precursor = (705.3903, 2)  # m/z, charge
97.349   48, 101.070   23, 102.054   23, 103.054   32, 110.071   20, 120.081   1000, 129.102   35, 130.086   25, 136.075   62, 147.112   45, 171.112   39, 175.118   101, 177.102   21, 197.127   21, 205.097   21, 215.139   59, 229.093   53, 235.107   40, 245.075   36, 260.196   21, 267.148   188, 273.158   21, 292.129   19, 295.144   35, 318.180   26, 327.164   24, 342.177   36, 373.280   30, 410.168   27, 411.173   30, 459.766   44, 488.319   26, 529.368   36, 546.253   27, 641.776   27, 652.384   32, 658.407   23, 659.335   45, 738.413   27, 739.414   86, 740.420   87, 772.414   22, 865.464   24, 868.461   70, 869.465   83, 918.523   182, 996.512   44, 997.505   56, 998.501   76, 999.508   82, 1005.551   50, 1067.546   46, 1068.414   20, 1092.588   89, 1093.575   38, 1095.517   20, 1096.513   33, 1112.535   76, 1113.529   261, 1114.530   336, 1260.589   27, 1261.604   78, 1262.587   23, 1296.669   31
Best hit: LGFSSPYEGVLIK (prob. 99%)
PTMs: none
Chemical formula: C67H104N14O19
Precursor error: +4.1 ppm
Matched intensity: 42%
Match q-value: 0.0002
Neutral mass: 1408.766 Da
Explained peaks: 120.081 is imm. F, 918.523 is y8+, 1092.588 is y10+, 136.075 is imm. Y, 1005.551 is y9+, 659.335 is int. PYEGVL, 147.112 is y1+, 459.766 is y8++, 171.112 is b2+, 529.368 is y5+, 129.102 is y1-H2O+, 1296.669 is y12+, 373.280 is y3+, 546.253 is int. PYEGV, 318.180 is b3+, 130.086 is y1-NH3+, 102.054 is imm. E, 658.407 is y6+, 260.196 is y2+, 292.129 is int. GFS

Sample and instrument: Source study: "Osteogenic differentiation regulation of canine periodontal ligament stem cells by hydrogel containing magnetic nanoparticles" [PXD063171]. Species of origin: Canis lupus lupus. Sample conditions: material: periodontal ligament stem cells. Peptides were produced with trypsin as the protease. Tandem mass spectra were obtained on Q Exactive.